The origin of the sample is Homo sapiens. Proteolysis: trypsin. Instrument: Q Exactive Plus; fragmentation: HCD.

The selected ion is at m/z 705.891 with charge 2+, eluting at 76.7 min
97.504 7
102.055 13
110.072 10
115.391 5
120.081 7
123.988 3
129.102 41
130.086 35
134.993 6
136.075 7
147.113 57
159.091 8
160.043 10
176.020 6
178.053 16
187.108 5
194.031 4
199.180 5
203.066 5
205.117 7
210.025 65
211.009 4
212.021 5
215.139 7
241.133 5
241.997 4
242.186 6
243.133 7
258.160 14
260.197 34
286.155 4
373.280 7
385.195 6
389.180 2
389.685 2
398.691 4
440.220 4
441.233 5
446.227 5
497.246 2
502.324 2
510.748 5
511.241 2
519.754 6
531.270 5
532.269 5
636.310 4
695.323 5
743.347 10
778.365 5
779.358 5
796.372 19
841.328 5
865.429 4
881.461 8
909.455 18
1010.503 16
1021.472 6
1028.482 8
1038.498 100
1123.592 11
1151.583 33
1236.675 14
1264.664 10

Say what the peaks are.
y1 +K at 147.113, y2 +L at 260.197, y3 +I at 373.280, y4 +E at 502.324, b3 +NNR at 385.195, b5 +FY at 695.323, b6 +T at 796.372, b6++ at 398.691, b7 +I at 909.455, b8 +E at 1038.498, b8++ at 519.754, b9 +I at 1151.583, b10 +L at 1264.664, y1-H2O at 129.102, y1-NH3 at 130.086, y2-H2O at 242.186, b6-H2O at 778.365, b6-H2O++ at 389.685, b7-H2O++ at 446.227, b8-NH3 at 1021.472, b8-H2O++ at 510.748, b8-NH3++ at 511.241, a7 at 881.461, a8 at 1010.503, a9 at 1123.592, a10 at 1236.675, TI internal at 215.139, IE internal at 243.133, E immonium at 102.055, F immonium at 120.081, Y immonium at 136.075

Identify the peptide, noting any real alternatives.
NNRFYTIEILK
Confidence: confident
Lower-ranked matches: none in contention

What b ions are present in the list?
b3, b5, b6, b7, b8, b9 and b10.